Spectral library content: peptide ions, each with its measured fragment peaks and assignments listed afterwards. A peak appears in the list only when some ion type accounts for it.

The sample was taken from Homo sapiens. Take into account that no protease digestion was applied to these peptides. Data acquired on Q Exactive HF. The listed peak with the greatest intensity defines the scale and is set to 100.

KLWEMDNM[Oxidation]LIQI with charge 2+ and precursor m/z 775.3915
132.10	5	y1
159.09	9	imm W
242.15	53	y2-18
243.13	38	y2-17
260.16	21	y2
688.35	4	b5
917.42	15	b7
1046.44	6	b8-18
1064.45	100	b8
1113.54	6	b9-64
1149.54	7	a9
1160.52	5	b9-17
1177.54	56	b9
1226.62	16	b10-64
1262.64	6	a10
1290.63	30	b10
Confidence: secure, 98%

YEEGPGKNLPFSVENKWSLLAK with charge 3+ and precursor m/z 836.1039
201.12	1	y2-17
218.15	2	y2
265.12	4	a2
293.11	4	b2
331.23	1	y3
717.43	3	y6
959.57	2	y8
960.48	1	a9
988.47	4	b9
1088.61	3	y9
1274.71	2	y11
1518.84	3	y13
2028.14	7	y18
2085.15	15	y19
2196.17	4	y20-18
2214.20	15	y20
2289.15	3	b20
2343.22	1	y21
2506.30	100	prec
Confidence: secure, 99%

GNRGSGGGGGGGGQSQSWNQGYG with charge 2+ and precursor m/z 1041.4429
159.09	16	imm W
239.10	13	y2
243.11	50	NQ internal
274.12	15	SW internal
300.13	38	NQG internal
328.17	22	b3
406.17	23	y4-18
424.18	27	y4
429.19	17	WNQ internal
463.19	19	NQGY internal
472.23	27	b5
529.25	23	b6
538.22	37	y5
586.27	17	b7
643.29	35	b8
700.31	21	b9
724.31	12	y6
757.33	30	b10
814.36	22	b11
829.86	13	b19^2
871.38	19	b12
884.87	23	b20-18^2
913.39	20	b21-18^2
995.42	19	b22-17^2
1056.46	75	b14
1143.48	37	b15
1271.55	84	b16
1358.57	44	b17
1544.65	27	b18
1641.68	31	b19-17
1769.74	100	b20-17
1826.75	82	b21-17
1843.78	74	b21
Confidence: secure, 99%